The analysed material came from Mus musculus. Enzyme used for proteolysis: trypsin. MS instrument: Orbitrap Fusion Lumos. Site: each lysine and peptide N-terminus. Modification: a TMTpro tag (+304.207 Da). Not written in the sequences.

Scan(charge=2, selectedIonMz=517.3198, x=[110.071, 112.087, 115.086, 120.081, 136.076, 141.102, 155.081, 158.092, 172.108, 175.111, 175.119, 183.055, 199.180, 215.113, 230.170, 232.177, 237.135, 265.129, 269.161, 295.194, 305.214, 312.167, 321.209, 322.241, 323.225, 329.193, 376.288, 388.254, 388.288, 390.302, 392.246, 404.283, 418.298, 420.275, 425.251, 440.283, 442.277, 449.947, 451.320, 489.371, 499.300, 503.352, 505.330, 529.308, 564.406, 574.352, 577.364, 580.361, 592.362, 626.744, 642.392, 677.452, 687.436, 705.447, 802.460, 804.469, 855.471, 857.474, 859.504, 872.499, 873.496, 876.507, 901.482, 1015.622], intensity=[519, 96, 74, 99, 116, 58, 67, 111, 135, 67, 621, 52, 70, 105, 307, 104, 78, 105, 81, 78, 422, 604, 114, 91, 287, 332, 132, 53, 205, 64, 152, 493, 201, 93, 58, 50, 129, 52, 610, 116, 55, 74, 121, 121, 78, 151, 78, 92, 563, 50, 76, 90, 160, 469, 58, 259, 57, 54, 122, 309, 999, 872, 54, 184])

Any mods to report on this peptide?
No.

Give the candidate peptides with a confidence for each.
SLSLPGR
Confidence: fairly confident, 95%

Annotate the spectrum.
112.087 immonium R-NH3
158.092 y1-NH3
175.119 y1
215.113 y2-NH3
305.214 tag ion
312.167 y3-NH3
329.193 y3
392.246 b1
425.251 y4-NH3
442.277 y4
505.330 b2
529.308 y5
574.352 b3-H2O
592.362 b3
642.392 y6
677.452 a4
687.436 b4-H2O
705.447 b4

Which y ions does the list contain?
y1, y3, y4, y5 and y6.